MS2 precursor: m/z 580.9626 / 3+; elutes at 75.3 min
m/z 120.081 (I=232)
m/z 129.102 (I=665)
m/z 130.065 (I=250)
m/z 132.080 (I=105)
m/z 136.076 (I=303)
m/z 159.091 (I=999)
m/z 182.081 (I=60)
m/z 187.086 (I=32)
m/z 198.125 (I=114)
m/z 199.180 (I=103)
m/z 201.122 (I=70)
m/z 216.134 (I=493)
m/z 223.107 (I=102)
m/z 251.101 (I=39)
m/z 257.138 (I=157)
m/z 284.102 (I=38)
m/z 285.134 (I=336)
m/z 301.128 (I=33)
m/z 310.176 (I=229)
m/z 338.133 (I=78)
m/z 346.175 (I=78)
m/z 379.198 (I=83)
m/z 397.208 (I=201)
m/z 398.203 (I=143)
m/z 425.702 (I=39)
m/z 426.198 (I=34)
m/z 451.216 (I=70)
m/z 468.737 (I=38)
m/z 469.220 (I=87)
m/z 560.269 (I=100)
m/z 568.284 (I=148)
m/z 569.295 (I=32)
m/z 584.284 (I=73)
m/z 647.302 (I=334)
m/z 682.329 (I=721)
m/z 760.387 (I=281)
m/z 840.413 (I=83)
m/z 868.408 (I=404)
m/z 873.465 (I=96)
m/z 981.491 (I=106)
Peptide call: HFPSVNWLISYSKY
ID confidence: 99%
Modified residues: none
Mass error: -0.7 ppm
Intensity explained: 82%
Protein: V-type proton ATPase catalytic subunit A (Atp6v1a, P50516)
Species: Mus musculus
Observed mass: 1739.866 Da
Termini: one end was not made by the enzyme
Residues whose order the peaks leave open: H1-F2, P3-S4
Fragment annotation: {"120.081": "imm. F", "136.076": "imm. Y", "159.091": "imm. W", "182.081": "y1+", "198.125": "SK-H2O internal", "201.122": "IS internal", "216.134": "SK internal", "223.107": "SY-CO internal", "251.101": "SY internal", "257.138": "a2+", "285.134": "b2+", "301.128": "NW internal", "310.176": "y2+", "338.133": "SYS internal", "379.198": "y3-H2O+", "397.208": "y3+", "398.203": "PSVN internal", "425.702": "b7-H2O++", "426.198": "b7-NH3++", "451.216": "ISYS internal", "469.220": "b4+", "560.269": "y4+", "568.284": "b5+", "584.284": "PSVNW internal", "647.302": "y5+", "682.329": "b6+", "760.387": "y6+", "840.413": "a7+", "868.408": "b7+", "873.465": "y7+", "981.491": "b8+"}

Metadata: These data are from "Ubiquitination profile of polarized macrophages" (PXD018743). This sample is of Mus musculus origin. Sample details: material: macrophages; treatment: interleukin-4; extract: K-ε-GG ubiquitin remnant peptide enrichment. Proteins were subjected to digestion with trypsin. The mass spectrometer used was Q Exactive, with HCD as the fragmentation method.